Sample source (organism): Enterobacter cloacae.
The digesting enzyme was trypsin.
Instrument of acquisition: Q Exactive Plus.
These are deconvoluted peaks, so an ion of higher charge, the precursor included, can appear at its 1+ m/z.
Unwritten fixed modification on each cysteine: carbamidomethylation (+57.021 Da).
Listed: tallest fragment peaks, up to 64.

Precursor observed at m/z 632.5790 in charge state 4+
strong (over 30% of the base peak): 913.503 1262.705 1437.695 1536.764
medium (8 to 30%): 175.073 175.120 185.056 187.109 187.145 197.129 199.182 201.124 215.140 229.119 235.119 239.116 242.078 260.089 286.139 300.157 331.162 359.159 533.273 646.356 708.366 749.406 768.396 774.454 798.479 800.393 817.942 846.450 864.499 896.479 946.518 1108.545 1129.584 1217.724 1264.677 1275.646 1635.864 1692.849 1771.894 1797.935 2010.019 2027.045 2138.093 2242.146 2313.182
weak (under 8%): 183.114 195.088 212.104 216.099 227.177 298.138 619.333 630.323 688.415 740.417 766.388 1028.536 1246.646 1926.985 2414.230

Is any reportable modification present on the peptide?
Modifications to report: none.

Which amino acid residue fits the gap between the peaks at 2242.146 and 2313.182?
The separation is 71.036, consistent with alanine (A) at residue mass 71.037.

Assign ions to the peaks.
646.356 y6 | 2027.045 y18 | 533.273 y5 | 2242.146 y20 | 2313.182 y21 | 187.145 a2 | 197.129 b2-H2O | 215.140 b2 | 1797.935 y16 | 359.159 int(AGTE) | 175.120 y1 | 2138.093 y19-NH3 | 946.518 y9 | 749.406 y14²⁺ | 2010.019 y18-NH3 | 774.454 y7 | 708.366 b20³⁺ | 817.942 y15²⁺ | 740.417 y14-H2O²⁺ | 2414.230 y22 | 619.333 y12²⁺

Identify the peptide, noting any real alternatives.
LTASQTQYHFLSGFTAKLAGTER
Confidence: confident

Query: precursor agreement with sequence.
The calculated value is m/z 632.5789, and the resulting error is +0.1 ppm.

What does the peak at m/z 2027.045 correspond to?
For m/z 2027.045, the assignment is y18: the last 18 residues (TQYHFLSGFTAKLAGTER), charge 1+.